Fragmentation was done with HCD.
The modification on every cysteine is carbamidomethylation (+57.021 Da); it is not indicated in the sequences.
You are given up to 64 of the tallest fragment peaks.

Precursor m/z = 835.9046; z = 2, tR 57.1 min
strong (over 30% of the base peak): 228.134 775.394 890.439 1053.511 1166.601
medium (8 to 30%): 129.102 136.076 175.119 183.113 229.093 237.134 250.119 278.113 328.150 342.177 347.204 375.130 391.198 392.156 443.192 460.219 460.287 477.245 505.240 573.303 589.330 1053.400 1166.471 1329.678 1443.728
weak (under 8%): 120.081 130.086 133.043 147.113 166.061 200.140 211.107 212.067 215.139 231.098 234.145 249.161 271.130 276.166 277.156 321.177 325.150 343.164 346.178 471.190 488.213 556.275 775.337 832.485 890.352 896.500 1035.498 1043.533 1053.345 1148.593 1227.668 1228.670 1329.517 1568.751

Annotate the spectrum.
- y1 +R, 175.119
- y2 +T, 276.166
- y3 +A, 347.204
- y4 +I, 460.287
- y5 +E, 589.330
- y7 +GE, 775.394
- b2 +LN, 228.134
- b3 +N, 342.177
- b4 +Y, 505.240
- b2-NH3, 211.107
- b3-NH3, 325.150
- b4-NH3, 488.213
- a2, 200.140
- a4, 477.245
- int(NYL), 391.198
- int(NNY), 392.156
- immonium Y, 136.076

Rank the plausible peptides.
1) LNNYLYDGEEIATR (prob. 0.99)

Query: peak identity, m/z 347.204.
It is y3 at m/z 347.204: the last 3 residues (ATR), charge 1+.

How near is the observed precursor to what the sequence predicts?
theoretical_mz=835.9047; error=-0.1 ppm.

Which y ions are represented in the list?
y1, y2, y3, y4, y5 and y7.

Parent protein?
Bile salt-activated lipase (CEL, P19835), residues 140 to 153.